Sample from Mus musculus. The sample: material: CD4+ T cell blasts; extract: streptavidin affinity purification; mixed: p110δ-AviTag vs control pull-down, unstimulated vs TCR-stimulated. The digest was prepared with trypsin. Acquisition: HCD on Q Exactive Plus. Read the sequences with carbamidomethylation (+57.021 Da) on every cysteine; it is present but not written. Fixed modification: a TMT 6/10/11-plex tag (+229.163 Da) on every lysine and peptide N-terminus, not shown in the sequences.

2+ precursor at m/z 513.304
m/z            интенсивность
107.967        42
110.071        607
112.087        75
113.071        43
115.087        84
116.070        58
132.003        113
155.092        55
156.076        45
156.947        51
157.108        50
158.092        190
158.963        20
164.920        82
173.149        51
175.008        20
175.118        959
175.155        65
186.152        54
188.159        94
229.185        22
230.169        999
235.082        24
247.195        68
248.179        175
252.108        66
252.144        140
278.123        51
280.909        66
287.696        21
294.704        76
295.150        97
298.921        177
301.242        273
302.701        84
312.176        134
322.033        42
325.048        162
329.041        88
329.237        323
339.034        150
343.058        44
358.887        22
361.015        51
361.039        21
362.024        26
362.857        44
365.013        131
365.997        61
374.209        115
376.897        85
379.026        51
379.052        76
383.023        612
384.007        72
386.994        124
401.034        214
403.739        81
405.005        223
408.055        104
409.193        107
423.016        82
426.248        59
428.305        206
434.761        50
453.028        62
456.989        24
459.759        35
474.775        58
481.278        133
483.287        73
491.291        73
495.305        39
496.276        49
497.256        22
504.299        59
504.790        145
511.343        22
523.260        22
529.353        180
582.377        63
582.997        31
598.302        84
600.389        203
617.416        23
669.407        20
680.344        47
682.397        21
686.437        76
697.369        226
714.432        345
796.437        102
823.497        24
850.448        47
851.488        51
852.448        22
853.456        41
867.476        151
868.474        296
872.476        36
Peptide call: VVTANHR
Estimated confidence: high, 99%
Modifications: only the fixed ones
Formula: C41[13C]4H77N14[15N]O12
Explained intensity: 49%
Backbone bonds with an ion: 6 of 6
Measured neutral mass: 1024.593 Da
Assigned peaks:
  110.071 H immonium
  112.087 R-NH3 immonium
  157.108 y1-H2O
  158.092 y1-NH3
  175.118 y1
  230.169 cleaved tag
  295.150 y2-NH3
  301.242 a1
  312.176 y2
  329.237 b1
  409.193 y3-NH3
  426.248 b6++
  428.305 b2
  497.256 y4
  504.299 precursor-H2O++
  504.790 precursor-NH3++
  511.343 b3-H2O
  529.353 b3
  582.377 b4-H2O
  598.302 y5
  600.389 b4
  680.344 y6-NH3
  686.437 a5
  697.369 y6
  714.432 b5
  823.497 a6
  851.488 b6